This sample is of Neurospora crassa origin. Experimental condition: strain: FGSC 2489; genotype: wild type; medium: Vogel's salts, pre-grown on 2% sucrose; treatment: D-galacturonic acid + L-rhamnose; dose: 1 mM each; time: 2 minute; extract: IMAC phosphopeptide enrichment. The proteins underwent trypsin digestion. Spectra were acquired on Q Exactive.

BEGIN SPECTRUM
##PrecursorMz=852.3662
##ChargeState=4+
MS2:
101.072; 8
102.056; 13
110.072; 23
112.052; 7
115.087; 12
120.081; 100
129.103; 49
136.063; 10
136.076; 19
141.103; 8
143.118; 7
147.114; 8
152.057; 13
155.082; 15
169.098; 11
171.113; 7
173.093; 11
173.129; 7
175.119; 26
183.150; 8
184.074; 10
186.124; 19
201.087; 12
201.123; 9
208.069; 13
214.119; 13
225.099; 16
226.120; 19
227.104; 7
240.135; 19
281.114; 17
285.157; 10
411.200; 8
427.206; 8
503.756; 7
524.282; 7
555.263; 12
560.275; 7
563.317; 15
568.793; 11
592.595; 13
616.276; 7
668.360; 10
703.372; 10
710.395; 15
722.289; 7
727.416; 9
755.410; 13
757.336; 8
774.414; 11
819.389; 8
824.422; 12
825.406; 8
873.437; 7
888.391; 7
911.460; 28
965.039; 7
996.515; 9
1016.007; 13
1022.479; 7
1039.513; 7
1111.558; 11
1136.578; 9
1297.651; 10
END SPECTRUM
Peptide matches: {"GDEGHDDAEIDRLTHNAAGS[Phospho]EPQSNFSTLSR": 0.85}
Modified residues: phosphorylation on S20; Explained intensity: 37%; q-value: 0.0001; Protein match: GYF domain-containing protein (NCU09657, Q7S266); Position in protein: 482-512
Identified fragments: 101.072 Imm-Q; 102.056 Imm-E; 110.072 Imm-H; 120.081 Imm-F; 175.119 y1; 560.275 y10-NH3++; 563.317 y5; 568.793 y10++; 592.595 b16+++; 616.276 b17+++; 710.395 y6; 824.422 y7; 888.391 b16++; 911.460 y8; 1022.479 y9-NH3; 1039.513 y9; 1136.578 y10